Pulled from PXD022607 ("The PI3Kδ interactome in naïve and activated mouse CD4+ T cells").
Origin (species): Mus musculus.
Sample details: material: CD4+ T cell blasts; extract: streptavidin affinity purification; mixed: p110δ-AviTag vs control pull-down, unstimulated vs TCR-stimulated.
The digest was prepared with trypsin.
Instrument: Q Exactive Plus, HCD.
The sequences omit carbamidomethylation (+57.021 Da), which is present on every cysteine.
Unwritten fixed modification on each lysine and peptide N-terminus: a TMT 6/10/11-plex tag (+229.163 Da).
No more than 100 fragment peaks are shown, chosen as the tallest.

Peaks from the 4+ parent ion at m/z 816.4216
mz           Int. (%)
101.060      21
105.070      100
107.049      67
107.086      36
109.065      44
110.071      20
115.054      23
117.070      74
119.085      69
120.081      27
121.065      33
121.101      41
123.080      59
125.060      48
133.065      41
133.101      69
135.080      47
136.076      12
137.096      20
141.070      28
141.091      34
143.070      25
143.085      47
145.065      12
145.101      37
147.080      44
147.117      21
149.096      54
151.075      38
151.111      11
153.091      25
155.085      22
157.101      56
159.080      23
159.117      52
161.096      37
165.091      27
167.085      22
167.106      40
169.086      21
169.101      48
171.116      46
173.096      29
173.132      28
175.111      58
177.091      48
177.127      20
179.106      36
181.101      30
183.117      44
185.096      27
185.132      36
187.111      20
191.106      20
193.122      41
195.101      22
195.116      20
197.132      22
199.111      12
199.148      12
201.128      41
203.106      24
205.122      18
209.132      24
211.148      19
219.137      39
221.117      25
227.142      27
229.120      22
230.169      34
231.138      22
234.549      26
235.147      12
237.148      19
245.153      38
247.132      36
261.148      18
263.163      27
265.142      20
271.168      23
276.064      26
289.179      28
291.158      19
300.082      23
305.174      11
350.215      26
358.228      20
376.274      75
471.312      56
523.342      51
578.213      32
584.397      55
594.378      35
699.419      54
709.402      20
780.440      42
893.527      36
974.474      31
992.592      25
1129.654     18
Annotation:
ion	m/z
y1	376.274
y2	523.342
y3	594.378
y4	709.402
y5	780.440
y6	893.527
y7	992.592
y8	1129.654
b1	358.228
b2	471.312
b3	584.397
b4	699.419
b6	974.474
y3-17^2+	289.179
imm(H)	110.071
imm(F)	120.081
intact tag	230.169
Sequence: QLLDCDAASVDLEM[+15.9949]IDVHVLADAFK, probability 99%
Calculated mass: 3261.6667 Da
Precursor error: -2.9 ppm
Intensity explained: 19%
Bonds covered: 13 of 24
Measured neutral mass: 3261.657 Da
Order not fixed by the main ion series: C5-D6, A7-V17